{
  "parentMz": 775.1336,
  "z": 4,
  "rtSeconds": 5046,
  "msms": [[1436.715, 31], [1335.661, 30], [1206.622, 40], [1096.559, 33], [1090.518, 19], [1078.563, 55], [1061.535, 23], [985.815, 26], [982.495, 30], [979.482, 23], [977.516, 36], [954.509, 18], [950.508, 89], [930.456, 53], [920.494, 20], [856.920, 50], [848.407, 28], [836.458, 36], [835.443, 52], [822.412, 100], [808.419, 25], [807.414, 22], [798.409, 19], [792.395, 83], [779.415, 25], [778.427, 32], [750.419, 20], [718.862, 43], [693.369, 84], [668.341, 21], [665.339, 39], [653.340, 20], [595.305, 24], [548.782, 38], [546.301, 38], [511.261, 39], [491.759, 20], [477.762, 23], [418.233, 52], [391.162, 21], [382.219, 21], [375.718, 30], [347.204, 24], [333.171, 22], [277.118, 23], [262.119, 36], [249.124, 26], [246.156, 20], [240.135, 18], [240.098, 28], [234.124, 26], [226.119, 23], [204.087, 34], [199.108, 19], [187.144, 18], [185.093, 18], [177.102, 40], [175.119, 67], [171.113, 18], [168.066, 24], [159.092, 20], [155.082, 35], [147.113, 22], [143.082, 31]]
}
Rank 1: AAPQREPGLGFNFEFTEQQKEFQATAR
P(correct): 99%
Lower-ranked matches: none
Molecular formula: C138H205N39O43
Calculated mass: 3096.5053 Da
Intensity explained: 66%
Protein match: Medium-chain specific acyl-CoA dehydrogenase, mitochondrial (ACADM, A0A3Q2H5D7)
Precursor neutral mass: 3096.505 Da
Fragment ions: 143.082 [b2], 155.082 [int. PG], 171.113 [int. GL], 175.119 [y1], 226.119 [int. PQ], 234.124 [int. FN-CO], 240.135 [b3], 246.156 [y2], 249.124 [int. FT], 262.119 [int. FN], 277.118 [int. FE], 347.204 [y3], 382.219 [int. PQR], 391.162 [int. NFE], 511.261 [int. PQRE], 546.301 [y5], 595.305 [y10-NH3++], 653.340 [b6], 665.339 [int. PQREPG], 668.341 [y11++], 693.369 [y6], 718.862 [y12++], 779.415 [a8], 792.395 [y13++], 807.414 [b8], 822.412 [y7], 848.407 [y14-NH3++], 856.920 [y14++], 920.494 [b9], 930.456 [y15++], 950.508 [y8], 977.516 [b10], 985.815 [y25+++], 1061.535 [y9-NH3], 1078.563 [y9], 1206.622 [y10], 1335.661 [y11], 1436.715 [y12]

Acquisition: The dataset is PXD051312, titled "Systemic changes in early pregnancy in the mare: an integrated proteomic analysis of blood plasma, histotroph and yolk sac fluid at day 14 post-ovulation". The specimen is from Equus caballus. The study examines systemic proteome changes in early equine pregnancy by comparing blood plasma from pregnant and non-pregnant Thoroughbred mares at day 14 after ovulation. Plasma results were aligned with proteomes of uterine fluid (histotroph) and conceptus yolk sac fluid from 14-day pregnant mares. The peptides come from proteins digested with trypsin. Fragmentation used: HCD.